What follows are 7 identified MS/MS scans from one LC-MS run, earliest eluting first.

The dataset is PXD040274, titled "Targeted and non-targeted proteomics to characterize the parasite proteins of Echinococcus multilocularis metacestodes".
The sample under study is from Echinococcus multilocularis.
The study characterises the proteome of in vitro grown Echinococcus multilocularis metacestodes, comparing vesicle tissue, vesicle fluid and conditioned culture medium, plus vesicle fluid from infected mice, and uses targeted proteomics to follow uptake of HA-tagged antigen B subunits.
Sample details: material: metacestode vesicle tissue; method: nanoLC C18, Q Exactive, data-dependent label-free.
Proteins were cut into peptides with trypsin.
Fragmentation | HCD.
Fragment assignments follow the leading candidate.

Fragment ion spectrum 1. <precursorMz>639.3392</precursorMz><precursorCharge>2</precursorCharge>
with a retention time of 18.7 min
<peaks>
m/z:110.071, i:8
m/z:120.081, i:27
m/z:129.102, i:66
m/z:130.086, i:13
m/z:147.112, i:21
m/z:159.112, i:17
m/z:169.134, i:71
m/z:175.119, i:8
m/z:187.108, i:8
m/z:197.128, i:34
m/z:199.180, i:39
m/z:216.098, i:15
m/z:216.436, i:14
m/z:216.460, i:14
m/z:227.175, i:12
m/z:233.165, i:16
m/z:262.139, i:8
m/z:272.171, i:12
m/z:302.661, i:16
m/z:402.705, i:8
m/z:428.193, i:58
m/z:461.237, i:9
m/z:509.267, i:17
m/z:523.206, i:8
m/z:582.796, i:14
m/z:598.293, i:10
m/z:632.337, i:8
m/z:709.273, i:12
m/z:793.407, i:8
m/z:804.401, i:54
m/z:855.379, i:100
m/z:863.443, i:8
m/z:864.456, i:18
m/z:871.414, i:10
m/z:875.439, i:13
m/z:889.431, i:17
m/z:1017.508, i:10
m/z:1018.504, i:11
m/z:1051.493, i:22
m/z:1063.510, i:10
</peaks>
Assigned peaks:
147.112	y1 +K
461.237	y4 +QGE
598.293	y5 +H
855.379	y7 +PC[+57.0215]
428.193	y7++
1051.493	y9 +PV
582.796	y10++ +L
227.175	b2 +IL
129.102	y1-H2O
130.086	y1-NH3
199.180	a2
523.206	int(PC[+57.0215]HQ)
709.273	int(PC[+57.0215]HQGE)
110.071	Imm-H
Interpretation: ILPVPC[+57.0215]HQGEK
Chance of being right: 99%

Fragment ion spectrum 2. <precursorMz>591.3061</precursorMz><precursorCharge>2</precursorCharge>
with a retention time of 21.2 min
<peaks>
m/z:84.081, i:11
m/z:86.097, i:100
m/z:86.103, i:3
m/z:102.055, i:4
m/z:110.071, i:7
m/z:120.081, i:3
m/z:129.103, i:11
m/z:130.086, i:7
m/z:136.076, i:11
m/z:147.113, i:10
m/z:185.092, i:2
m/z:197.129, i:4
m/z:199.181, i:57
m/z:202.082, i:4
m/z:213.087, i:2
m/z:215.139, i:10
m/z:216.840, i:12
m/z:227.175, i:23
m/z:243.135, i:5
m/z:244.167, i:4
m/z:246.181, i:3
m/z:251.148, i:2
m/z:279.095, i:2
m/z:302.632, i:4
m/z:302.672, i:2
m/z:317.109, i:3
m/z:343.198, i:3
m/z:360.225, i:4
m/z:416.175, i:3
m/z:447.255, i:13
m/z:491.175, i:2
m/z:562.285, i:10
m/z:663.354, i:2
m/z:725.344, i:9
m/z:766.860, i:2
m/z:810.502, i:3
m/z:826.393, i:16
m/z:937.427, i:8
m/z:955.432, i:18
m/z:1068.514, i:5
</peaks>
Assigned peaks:
147.113	y1 +K
246.181	y2 +V
360.225	y3 +N
447.255	y4 +S
562.285	y5 +D
725.344	y6 +Y
826.393	y7 +T
955.432	y8 +E
1068.514	y9 +L
227.175	b2 +IL
129.103	y1-H2O
130.086	y1-NH3
343.198	y3-NH3
937.427	y8-H2O
199.181	a2
202.082	int(SN)
215.139	int(LE-CO)
243.135	int(LE)
279.095	int(YD)
317.109	int(DSN)
416.175	int(DSNV)
84.081	Imm-K-NH3
86.097	Imm-L/I
102.055	Imm-E
136.076	Imm-Y
Interpretation: ILETYDSNVK
Chance of being right: 99%

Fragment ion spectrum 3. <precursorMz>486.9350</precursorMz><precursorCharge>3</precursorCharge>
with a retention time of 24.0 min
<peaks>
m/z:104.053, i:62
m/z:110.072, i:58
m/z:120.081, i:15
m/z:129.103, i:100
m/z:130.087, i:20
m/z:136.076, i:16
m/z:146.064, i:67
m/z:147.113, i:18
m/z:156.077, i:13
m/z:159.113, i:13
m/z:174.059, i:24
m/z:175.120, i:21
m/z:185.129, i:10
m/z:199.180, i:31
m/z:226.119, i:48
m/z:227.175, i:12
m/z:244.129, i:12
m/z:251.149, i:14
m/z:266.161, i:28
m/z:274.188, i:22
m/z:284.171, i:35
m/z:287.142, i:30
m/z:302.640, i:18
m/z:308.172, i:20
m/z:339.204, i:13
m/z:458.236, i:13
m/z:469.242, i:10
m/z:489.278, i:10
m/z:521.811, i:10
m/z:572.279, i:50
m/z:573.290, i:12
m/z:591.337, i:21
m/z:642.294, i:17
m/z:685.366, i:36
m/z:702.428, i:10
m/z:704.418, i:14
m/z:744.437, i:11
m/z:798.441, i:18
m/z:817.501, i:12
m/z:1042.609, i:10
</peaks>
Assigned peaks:
147.113	y1 +K
284.171	y2 +H
591.337	y5 +GHL
704.418	y6 +I
817.501	y7 +I
1042.609	y9 +PQ
521.811	y9++
174.059	b1 +[+42.0106]-M
642.294	b5
129.103	y1-H2O
130.087	y1-NH3
266.161	y2-H2O
146.064	a1
308.172	int(IGH)
339.204	int(PQI)
469.242	int(DKPQ)
104.053	Imm-M
110.072	Imm-H
Interpretation: [+42.0106]-MDKPQIIGHLHK
Chance of being right: 99%

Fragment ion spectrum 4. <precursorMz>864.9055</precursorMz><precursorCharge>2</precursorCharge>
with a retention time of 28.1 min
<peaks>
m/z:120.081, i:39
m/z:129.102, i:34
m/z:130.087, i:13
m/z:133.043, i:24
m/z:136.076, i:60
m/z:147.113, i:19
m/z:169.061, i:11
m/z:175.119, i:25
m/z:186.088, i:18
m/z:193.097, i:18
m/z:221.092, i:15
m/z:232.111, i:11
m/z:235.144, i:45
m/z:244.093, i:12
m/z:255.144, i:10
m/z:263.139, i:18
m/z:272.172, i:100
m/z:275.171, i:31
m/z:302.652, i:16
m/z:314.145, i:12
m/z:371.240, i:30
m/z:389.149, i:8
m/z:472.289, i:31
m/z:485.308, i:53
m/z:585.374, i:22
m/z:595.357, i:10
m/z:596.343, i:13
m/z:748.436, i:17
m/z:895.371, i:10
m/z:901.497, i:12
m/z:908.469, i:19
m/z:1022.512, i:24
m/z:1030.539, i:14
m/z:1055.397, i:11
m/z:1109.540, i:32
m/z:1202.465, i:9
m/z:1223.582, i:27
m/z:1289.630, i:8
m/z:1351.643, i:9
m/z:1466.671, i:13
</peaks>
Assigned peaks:
175.119	y1 +R
272.172	y2 +P
371.240	y3 +V
472.289	y4 +T
585.374	y5 +L
748.436	y6 +Y
908.469	y7 +C[+57.0215]
1022.512	y8 +N
1109.540	y9 +S
1223.582	y10 +N
1351.643	y11 +Q
1466.671	y12 +D
263.139	b2 +VY
255.144	y2-NH3
235.144	a2
244.093	int(DQ)
133.043	Imm-C(cam)
136.076	Imm-Y
Interpretation: VYDQNSNC[+57.0215]YLTVPR
Chance of being right: 99%

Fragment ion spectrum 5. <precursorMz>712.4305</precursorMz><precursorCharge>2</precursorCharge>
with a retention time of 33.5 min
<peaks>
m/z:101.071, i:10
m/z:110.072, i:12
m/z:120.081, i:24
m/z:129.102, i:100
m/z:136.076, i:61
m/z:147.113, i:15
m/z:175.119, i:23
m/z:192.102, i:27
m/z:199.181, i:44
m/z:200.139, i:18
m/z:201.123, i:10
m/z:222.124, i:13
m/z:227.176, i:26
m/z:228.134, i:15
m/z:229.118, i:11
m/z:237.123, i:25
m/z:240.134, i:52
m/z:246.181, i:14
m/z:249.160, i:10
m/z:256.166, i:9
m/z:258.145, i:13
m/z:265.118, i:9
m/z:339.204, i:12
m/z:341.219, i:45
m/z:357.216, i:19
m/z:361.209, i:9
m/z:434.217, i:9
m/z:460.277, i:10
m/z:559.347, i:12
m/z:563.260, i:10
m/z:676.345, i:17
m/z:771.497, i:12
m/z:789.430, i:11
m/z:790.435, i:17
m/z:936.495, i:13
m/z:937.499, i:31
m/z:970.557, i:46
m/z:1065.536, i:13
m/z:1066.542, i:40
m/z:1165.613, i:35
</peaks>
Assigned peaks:
147.113	y1 +K
970.557	y8
227.176	b2 +LI
341.219	b3 +N
129.102	y1-H2O
199.181	a2
Interpretation: LINLPLENIEKK
Chance of being right: 90%
Likely interfering peptide: EKVEFILEQMR [z=2] - y1 175.119, b2 258.145, b3 357.216, y3 434.217, y4 563.260, y5 676.345, y6 789.430, y7 936.495, y8 1065.536

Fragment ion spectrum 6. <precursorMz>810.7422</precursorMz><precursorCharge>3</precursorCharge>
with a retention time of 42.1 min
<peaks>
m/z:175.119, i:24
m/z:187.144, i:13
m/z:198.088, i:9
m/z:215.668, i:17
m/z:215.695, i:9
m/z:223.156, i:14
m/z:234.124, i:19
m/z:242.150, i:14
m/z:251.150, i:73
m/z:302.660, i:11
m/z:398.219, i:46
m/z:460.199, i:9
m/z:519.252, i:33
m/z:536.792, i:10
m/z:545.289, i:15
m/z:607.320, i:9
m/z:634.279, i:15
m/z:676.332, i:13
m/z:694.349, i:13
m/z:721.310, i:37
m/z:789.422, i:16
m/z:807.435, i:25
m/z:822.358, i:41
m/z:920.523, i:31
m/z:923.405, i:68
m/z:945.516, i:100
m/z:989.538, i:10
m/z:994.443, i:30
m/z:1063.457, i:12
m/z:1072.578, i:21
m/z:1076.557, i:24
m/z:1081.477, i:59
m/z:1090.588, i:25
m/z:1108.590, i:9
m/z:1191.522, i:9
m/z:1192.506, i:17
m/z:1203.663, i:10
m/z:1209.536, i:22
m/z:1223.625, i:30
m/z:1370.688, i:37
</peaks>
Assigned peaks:
175.119	y1 +R
519.252	y4 +QSE
634.279	y5 +D
721.310	y6 +S
822.358	y7 +T
923.405	y8 +T
994.443	y9 +A
1081.477	y10 +S
1209.536	y11 +Q
242.150	b2 +LQ
607.320	b5 +DLH
694.349	b6 +S
807.435	b7 +I
920.523	b8 +L
1108.590	b10 +ST
1063.457	y10-H2O
1191.522	y11-H2O
1192.506	y11-NH3
789.422	b7-H2O
989.538	b9-H2O
1090.588	b10-H2O
1203.663	b11-H2O
223.156	int(LH-CO)
251.150	int(LH)
Interpretation: LQDLHSILSTIQSATTSDQSER
Chance of being right: 99%

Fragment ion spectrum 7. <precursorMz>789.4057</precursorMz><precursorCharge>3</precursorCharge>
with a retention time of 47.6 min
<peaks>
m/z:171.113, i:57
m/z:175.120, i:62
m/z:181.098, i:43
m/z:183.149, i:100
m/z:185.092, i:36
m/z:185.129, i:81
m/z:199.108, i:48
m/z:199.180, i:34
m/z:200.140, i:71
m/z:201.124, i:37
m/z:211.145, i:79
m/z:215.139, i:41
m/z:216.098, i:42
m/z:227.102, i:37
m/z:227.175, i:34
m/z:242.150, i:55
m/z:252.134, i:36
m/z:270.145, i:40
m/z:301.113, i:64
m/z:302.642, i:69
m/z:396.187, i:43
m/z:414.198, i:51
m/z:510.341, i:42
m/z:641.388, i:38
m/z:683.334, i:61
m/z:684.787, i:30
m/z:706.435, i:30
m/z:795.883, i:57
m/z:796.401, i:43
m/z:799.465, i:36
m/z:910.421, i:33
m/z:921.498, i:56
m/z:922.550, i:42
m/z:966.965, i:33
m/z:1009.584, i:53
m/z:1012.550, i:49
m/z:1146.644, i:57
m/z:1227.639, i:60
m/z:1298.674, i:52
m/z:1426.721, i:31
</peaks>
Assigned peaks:
510.341	y4
641.388	y5 +M
1012.550	y8 +EEI
1227.639	y10 +SQ
1298.674	y11 +A
1426.721	y12 +Q
414.198	b5
396.187	b5-H2O
Interpretation: GSPTAIANDIQASQEEIMHLLK
Chance of being right: 90%